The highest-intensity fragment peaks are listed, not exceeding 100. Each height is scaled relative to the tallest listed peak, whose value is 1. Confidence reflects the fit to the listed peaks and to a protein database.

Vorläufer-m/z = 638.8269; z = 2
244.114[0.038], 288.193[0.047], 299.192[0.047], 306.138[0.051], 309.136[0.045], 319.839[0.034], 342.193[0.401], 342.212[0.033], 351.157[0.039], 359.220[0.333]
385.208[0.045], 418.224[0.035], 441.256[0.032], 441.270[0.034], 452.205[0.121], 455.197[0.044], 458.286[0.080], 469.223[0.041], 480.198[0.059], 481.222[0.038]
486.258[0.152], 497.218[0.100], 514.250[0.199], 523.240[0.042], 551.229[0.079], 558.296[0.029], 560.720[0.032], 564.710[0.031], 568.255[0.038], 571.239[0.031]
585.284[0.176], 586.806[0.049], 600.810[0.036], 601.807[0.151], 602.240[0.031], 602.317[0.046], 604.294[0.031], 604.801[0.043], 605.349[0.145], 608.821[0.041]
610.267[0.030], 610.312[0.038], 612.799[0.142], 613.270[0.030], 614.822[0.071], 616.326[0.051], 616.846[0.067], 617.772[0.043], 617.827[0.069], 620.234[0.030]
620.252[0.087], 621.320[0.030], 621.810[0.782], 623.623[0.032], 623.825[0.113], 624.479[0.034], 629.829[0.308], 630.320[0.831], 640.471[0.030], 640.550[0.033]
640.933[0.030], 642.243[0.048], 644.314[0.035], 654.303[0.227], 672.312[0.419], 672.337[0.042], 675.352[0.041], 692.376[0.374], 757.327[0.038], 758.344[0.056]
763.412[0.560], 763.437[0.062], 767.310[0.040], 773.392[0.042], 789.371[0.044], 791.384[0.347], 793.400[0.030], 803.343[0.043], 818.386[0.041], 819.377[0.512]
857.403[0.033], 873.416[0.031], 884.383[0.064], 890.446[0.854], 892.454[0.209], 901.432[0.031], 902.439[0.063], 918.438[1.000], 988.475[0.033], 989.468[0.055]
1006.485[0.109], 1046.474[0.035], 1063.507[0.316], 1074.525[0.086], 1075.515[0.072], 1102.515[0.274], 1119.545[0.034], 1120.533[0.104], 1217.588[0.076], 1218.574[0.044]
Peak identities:
  605.349 y5
  692.376 y6 +S
  763.412 y7 +A
  892.454 y8 +E
  1006.485 y9 +N
  1063.507 y10 +G
  585.284 b5
  672.312 b6 +S
  819.377 b7 +F
  918.438 b8 +V
  1102.515 b10 +PS
  675.352 y6-NH3
  988.475 y9-H2O
  989.468 y9-NH3
  1046.474 y10-NH3
  497.218 b4-NH3
  568.255 b5-NH3
  654.303 b6-H2O
  901.432 b8-NH3
  644.314 a6
  791.384 a7
  890.446 a8
  629.829 precursor-H2O(2+)
  630.320 precursor-NH3(2+)
Best candidate: [Carbamidomethyl]-RGNEASFVPSR 70%; else another sequence or form 30%
Neutral mass: 1275.639 Da

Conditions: Organism of origin: Mus musculus. Experimental condition: method: nanoLC-MS/MS, timsTOF Pro. Peptides were generated by digestion with trypsin.